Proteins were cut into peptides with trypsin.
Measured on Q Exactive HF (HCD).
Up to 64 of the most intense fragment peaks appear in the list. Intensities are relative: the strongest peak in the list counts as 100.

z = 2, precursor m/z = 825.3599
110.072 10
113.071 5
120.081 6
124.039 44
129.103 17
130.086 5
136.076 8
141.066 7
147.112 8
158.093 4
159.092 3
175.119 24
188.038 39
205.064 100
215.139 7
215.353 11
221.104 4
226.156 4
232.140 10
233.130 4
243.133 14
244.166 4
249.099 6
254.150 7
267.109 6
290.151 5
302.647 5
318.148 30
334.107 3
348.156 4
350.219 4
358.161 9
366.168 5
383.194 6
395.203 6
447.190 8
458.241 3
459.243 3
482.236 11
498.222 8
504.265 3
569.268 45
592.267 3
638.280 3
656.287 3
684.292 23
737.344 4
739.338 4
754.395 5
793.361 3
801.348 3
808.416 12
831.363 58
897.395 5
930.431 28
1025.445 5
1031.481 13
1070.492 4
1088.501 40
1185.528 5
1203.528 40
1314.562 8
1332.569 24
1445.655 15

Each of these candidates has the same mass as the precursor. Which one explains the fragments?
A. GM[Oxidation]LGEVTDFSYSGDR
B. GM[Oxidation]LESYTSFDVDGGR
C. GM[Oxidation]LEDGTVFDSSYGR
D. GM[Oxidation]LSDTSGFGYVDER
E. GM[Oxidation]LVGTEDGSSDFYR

C, i.e. GM[Oxidation]LEDGTVFDSSYGR. Totals of matched b and y ions: 9 for A, 8 for B, 16 for C, 5 for D and 6 for E.

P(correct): 0.99
Matched peaks: 205.064 b2, 831.363 y7, 569.268 y5, 1203.528 y11, 1088.501 y10, 318.148 b3, 930.431 y8, 175.119 y1, 1332.569 y12, 684.292 y6, 1445.655 y13, 243.133 internal LE, 1031.481 y9, 482.236 y4, 232.140 y2, 358.161 internal LED, 1314.562 y12-H2O, 447.190 b4, 136.076 immonium Y, 498.222 b5-CH4SO, 141.066 b2-CH4SO, 254.150 b3-CH4SO, 215.139 internal LE-CO, 120.081 immonium F, 395.203 y3, 383.194 b4-CH4SO, 290.151 a3, 1070.492 y10-H2O, 158.093 y1-NH3, 793.361 precursor-CH4SO++, 801.348 b8-H2O, 656.287 b7-CH4SO